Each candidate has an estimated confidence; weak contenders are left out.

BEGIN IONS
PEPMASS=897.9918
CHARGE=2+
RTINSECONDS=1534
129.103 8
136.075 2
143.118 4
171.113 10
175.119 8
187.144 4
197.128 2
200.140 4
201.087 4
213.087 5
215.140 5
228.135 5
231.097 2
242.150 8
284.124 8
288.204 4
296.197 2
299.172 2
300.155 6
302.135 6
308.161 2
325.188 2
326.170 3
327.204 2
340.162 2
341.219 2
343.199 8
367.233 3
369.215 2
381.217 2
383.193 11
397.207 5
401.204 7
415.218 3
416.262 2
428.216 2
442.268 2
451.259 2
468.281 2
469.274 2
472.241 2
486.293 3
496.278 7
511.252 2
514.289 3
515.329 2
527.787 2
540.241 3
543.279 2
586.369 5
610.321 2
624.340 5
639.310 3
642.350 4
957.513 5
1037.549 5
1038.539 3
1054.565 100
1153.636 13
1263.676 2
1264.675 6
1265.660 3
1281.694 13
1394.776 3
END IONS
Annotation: 175.119 [y1 +R]; 288.204 [y2 +L]; 416.262 [y3 +Q]; 515.329 [y4 +V]; 586.369 [y5 +A]; 957.513 [y9]; 1054.565 [y10 +P]; 527.787 [y10^2+]; 1153.636 [y11 +V]; 1281.694 [y12 +Q]; 1394.776 [y13 +I]; 171.113 [b2 +VA]; 300.155 [b3 +E]; 401.204 [b4 +T]; 514.289 [b5 +I]; 642.350 [b6 +Q]; 1037.549 [y10-NH3]; 1263.676 [y12-H2O]; 1264.675 [y12-NH3]; 383.193 [b4-H2O]; 496.278 [b5-H2O]; 624.340 [b6-H2O]; 143.118 [a2]; 486.293 [a5]; 187.144 [int. TI-CO]; 197.128 [int. VP]; 200.140 [int. QV-CO]; 201.087 [int. AE]; 213.087 [int. ET-H2O]; 215.140 [int. TI]; 228.135 [int. QV]; 231.097 [int. ET]; 242.150 [int. IQ]; 284.124 [int. AET-H2O]; 299.172 [int. AVQ]; 302.135 [int. AET]; 325.188 [int. QVP]; 340.162 [int. PGGQ]; 341.219 [int. IQV]; 343.199 [int. TIQ]; 415.218 [int. AETI]; 428.216 [int. QEAV]; 442.268 [int. TIQV]; 472.241 [int. ETIQ]; 540.241 [int. PGGQEA]
Sequence: VAETIQVPGGQEAVQLR [firm, 99%]
PTMs: none; Elemental formula: C77H131N23O26; Theoretical neutral mass: 1793.9636 Da; Precursor mass error: +3.1 ppm; Matched intensity: 85%; Cleavages seen: 12 of 16; Protein: Stomatin-like protein 2 (Stoml, A0A0K2GK56); Taxon: Nitrospira moscoviensis; Observed mass: 1793.969 Da; Order not fixed by the main ion series: V1-A2, G9-E12

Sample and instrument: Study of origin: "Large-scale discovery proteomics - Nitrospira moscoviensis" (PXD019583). Organism(s): Nitrospira moscoviensis. Enzyme used for proteolysis: trypsin. These spectra were measured on Q Exactive.